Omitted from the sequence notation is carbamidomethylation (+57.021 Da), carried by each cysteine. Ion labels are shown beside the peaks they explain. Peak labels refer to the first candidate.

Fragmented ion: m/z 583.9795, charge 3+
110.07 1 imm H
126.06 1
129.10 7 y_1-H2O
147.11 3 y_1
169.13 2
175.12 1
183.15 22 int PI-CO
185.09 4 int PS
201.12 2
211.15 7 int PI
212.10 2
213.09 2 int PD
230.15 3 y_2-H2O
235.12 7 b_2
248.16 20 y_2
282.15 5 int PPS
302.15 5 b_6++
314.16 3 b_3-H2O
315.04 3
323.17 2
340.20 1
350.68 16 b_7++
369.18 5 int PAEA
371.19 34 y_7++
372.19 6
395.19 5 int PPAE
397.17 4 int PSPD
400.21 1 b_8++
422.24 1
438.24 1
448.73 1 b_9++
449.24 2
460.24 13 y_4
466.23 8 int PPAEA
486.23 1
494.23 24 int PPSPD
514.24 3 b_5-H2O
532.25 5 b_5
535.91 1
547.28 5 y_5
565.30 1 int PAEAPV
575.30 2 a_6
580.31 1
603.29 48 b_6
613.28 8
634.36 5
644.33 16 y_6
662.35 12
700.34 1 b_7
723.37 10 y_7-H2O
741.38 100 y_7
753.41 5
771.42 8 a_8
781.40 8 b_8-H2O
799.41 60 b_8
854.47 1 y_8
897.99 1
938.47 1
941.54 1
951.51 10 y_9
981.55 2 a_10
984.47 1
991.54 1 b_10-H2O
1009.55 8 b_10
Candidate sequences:
* HPPAEAPVPIPPSPDTK (prob. 0.99)
Molecular formula: C80H124N20O24
Calculated mass: 1748.9097 Da
Precursor error: +4.0 ppm
Intensity explained: 89%
Cleavages seen: 12 of 16
Precursor neutral mass: 1748.917 Da
Residues the ladder does not order: H1-P2, P3-E5, P14-D15

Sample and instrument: The sample was obtained from Homo sapiens. The sample was digested using trypsin. Fragmentation technique: HCD.